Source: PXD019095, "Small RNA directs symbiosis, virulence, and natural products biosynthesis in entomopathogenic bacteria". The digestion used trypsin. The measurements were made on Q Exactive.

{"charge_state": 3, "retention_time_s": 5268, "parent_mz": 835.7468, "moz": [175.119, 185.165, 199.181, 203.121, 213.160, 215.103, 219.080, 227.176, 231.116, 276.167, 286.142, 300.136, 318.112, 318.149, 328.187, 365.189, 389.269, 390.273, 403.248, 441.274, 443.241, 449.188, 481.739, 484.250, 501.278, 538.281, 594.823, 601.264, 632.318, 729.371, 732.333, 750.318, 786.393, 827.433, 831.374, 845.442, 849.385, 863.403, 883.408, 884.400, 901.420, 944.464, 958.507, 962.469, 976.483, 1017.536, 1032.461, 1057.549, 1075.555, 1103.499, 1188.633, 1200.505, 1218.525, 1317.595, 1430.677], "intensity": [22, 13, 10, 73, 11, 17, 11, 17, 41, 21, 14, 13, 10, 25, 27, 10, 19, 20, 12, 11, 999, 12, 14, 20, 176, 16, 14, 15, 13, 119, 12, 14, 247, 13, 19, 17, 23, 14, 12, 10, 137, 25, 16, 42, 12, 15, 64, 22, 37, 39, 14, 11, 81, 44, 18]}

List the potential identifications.
VMSMVDSVLLLVDAMDGPMPQTR (confidence 99%)

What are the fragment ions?
175.119: y1
276.167: y2
501.278: y4
632.318: y5
729.371: y6
365.189: y6++
786.393: y7
901.420: y8
1032.461: y9
1103.499: y10
1218.525: y11
1317.595: y12
1430.677: y13
231.116: b2
318.149: b3
449.188: b4
750.318: b7
849.385: b8
962.469: b9
1075.555: b10
1188.633: b11
484.250: y4-NH3
883.408: y8-H2O
884.400: y8-NH3
1200.505: y11-H2O
300.136: b3-H2O
831.374: b8-H2O
944.464: b9-H2O
1057.549: b10-H2O
203.121: a2
185.165: internal VL-CO
199.181: internal LL-CO
213.160: internal VL
215.103: internal VD
219.080: internal MS
227.176: internal LL
286.142: internal VDA
318.112: internal DAM
328.187: internal LVD
441.274: internal LLVD

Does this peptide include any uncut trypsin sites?
No.

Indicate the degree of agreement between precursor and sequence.
m/z (calc) = 835.7455; error = +1.5 ppm.

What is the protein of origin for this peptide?
Large ribosomal subunit assembly factor BipA (typA, A0A6L9JPV0), residues 94 to 116.